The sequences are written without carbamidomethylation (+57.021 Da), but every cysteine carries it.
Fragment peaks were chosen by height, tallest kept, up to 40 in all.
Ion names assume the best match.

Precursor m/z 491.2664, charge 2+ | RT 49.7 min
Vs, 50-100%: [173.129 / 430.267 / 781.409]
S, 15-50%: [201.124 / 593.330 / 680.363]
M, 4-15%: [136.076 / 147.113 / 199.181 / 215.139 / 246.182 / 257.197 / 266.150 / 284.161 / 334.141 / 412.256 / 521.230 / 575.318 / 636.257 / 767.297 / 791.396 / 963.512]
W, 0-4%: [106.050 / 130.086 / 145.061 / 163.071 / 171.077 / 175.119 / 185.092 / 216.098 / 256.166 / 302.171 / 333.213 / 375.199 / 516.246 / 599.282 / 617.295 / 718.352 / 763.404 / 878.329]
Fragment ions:
147.113: y1 +K
246.182: y2 +V
333.213: y3 +S
430.267: y4 +P
593.330: y5 +Y
680.363: y6 +S
781.409: y7 +T
201.124: b2 +SL
302.171: b3 +T
130.086: y1-NH3
412.256: y4-H2O
575.318: y5-H2O
763.404: y7-H2O
284.161: b3-H2O
173.129: a2
185.092: internal PS
215.139: internal LT
136.076: Y immonium
Ranking:
1. SLTSYPSVK, high
Mods: none
Formula: C44H72N10O15
Calculated monoisotopic mass: 980.5179 Da
Precursor mass error: +0.4 ppm
Intensity explained: 79%
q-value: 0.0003
Neutral mass: 980.518 Da
Stretches of unproven order: S1-L2

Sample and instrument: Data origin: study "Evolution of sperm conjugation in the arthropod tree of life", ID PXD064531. Sample conditions: organism: Cuerna striata; material: spermatostyles (pooled from several males); extract: SDS-PAGE gel slice, in-gel tryptic digest; fraction: gel slice 3. Digestion protease: trypsin. Instrument of acquisition: Orbitrap Fusion Lumos.